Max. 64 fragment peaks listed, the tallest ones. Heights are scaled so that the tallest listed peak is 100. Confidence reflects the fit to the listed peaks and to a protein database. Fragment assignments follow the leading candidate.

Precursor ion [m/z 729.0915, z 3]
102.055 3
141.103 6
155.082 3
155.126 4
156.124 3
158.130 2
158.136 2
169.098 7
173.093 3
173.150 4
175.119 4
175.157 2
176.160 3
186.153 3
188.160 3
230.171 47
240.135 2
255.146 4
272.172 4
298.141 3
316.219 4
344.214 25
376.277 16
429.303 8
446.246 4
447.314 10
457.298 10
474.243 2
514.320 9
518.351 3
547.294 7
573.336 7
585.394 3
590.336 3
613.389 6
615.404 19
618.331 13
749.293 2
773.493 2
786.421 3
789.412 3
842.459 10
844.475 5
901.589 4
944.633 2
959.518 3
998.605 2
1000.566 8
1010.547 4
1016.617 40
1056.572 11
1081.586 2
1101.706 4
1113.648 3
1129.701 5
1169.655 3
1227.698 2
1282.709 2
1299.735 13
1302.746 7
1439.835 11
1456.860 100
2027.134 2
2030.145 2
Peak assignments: y1 +R at 175.119; y2 +P at 272.172; y5 +TTV at 573.336; y7 +TD at 789.412; y9 +GL at 959.518; y10 +P at 1056.572; y11 +I at 1169.655; b4 at 901.589; b5 +D at 1016.617; b6 +I at 1129.701; y2-NH3 at 255.146; b5-H2O at 998.605; a6 at 1101.706; imm(E) at 102.055; tag ion at 230.171
Ranked matches:
  K(+229.16)GEK(+229.16)DIPGLTDTTVPR | moderate, 65%
  (+229.16)-KGEK(+229.16)DIPGLTDTTVPR | very weak, 35%
Source protein: Small ribosomal subunit protein eS6 (RPS6, P62753)
Species: Homo sapiens
Precursor neutral mass: 2184.253 Da

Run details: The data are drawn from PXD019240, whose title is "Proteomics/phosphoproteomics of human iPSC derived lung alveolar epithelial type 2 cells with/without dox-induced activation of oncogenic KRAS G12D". This sample is of Homo sapiens origin. Conditions of this sample: strain: iPSC line with NKX2-1 GFP and SFTPC tdTomato reporters; material: iPSC-derived alveolar epithelial type 2 cells; genotype: doxycycline-inducible KRAS G12D in AAVS1; extract: whole proteome; tmt mix: doxycycline vs vehicle. Enzymatic digestion was performed using trypsin. MS used: Q Exactive HF-X. Fragment m/z values are singly charged equivalents where a charge could be assigned, and as recorded otherwise.